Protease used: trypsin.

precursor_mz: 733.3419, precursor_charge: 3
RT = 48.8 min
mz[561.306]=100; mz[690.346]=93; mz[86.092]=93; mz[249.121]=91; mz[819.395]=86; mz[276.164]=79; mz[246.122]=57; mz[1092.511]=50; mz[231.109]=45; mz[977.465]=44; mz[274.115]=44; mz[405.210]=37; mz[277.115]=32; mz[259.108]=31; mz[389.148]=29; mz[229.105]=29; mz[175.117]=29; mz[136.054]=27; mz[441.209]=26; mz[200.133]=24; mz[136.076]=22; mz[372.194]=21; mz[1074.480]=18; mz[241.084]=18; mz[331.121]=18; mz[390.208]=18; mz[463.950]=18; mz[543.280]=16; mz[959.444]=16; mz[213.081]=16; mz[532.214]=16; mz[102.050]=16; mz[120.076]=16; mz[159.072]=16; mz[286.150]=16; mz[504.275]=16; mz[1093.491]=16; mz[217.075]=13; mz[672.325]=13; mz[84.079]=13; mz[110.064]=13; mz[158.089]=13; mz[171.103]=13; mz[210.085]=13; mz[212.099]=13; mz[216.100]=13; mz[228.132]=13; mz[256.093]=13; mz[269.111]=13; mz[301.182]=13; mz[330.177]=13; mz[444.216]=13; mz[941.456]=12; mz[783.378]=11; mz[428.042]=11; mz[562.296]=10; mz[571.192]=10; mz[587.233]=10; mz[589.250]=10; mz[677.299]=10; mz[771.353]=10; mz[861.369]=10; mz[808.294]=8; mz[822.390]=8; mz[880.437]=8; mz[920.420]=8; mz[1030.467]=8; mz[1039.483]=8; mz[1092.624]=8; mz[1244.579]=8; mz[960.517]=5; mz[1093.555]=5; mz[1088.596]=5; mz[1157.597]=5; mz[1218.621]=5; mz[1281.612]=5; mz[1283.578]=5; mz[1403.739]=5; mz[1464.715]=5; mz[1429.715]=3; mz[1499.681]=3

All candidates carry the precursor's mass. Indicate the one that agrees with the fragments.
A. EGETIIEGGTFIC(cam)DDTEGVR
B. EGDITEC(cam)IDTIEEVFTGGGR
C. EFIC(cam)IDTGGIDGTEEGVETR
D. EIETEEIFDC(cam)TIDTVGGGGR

Answer: C

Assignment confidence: 99%
Labelled peaks:
- y5, 561.306
- y6, 690.346
- a2, 249.121
- y7, 819.395
- y2, 276.164
- y10, 1092.511
- y9, 977.465
- y3, 405.210
- b2, 277.115
- b2-18, 259.108
- int C(cam)ID, 389.148
- y1, 175.117
- b3-18, 372.194
- y10-18, 1074.480
- int DTGG, 331.121
- b3, 390.208
- y5-18, 543.280
- y9-18, 959.444
- b4-18, 532.214
- y4, 504.275
- y6-18, 672.325
- y1-17, 158.089
- int TGG, 216.100
- int GGI, 228.132
- b7-18, 861.369
- y8, 920.420
- y12-18, 1244.579